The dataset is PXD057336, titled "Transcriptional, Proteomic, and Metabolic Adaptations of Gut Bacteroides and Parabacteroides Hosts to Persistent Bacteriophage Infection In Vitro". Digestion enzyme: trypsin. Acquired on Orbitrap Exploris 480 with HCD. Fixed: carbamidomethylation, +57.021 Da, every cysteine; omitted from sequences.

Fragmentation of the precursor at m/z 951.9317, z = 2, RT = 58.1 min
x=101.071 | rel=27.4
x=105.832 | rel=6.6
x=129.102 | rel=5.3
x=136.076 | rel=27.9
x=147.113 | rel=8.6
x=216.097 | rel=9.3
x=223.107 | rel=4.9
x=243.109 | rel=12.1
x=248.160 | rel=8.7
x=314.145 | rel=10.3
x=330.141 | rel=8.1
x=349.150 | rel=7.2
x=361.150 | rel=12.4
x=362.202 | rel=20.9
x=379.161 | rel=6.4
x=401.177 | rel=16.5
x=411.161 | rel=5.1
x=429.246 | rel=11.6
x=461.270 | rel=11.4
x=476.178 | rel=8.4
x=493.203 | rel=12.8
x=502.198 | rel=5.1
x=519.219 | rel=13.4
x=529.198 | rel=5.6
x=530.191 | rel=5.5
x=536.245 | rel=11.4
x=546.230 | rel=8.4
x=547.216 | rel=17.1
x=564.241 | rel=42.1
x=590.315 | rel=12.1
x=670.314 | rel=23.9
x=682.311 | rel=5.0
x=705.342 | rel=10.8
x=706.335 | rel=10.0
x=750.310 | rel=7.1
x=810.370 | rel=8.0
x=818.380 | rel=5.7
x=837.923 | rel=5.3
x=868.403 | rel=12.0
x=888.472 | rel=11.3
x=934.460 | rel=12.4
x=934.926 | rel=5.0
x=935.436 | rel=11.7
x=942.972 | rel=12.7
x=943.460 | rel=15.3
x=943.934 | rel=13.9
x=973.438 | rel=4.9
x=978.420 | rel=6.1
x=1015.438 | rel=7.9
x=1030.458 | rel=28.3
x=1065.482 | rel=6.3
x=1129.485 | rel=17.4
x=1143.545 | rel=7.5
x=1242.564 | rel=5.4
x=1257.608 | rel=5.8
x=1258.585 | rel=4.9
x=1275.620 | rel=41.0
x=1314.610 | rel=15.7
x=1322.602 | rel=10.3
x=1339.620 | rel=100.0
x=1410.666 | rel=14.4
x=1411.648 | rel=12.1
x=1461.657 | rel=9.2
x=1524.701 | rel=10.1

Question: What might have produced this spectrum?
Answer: YSQNAPLNM(ox)YDEVNTK
Chance of being right: 0.99

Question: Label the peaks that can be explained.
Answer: {"y11": 1339.620, "b5": 564.241, "y11-CH4SO": 1275.620, "Y immonium": 136.076, "Q immonium": 101.071, "y11++": 670.314, "y3": 362.202, "y9": 1129.485, "b5-NH3": 547.216, "internal SQNA": 401.177, "y12": 1410.666, "b4": 493.203, "b3-H2O": 361.150, "internal QN": 243.109, "y5": 590.315, "y7": 868.403, "a5": 536.245, "y4": 461.270, "y6": 705.342, "internal QNA": 314.145, "y11-NH3": 1322.602, "y13": 1524.701, "internal SQ": 216.097, "y2": 248.160, "y1": 147.113, "b4-NH3": 476.178, "b5-H2O": 546.230, "internal SQN": 330.141, "y8": 1015.438, "internal PLNM(ox)YD": 750.310, "b3": 379.161, "y9-CH4SO": 1065.482, "y10": 1242.564, "y1-H2O": 129.102, "a2": 223.107}

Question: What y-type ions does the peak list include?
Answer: y1, y2, y3, y4, y5, y6, y7, y8, y9, y10, y11, y12 and y13.

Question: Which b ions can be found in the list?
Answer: b3, b4 and b5.

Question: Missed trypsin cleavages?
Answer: Zero.

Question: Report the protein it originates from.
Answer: Fumarate hydratase class I (BT_2256, Q8A5I3, Bacteroides thetaiotaomicron), residues 146 to 161 (other genes whose proteins hold it: 10).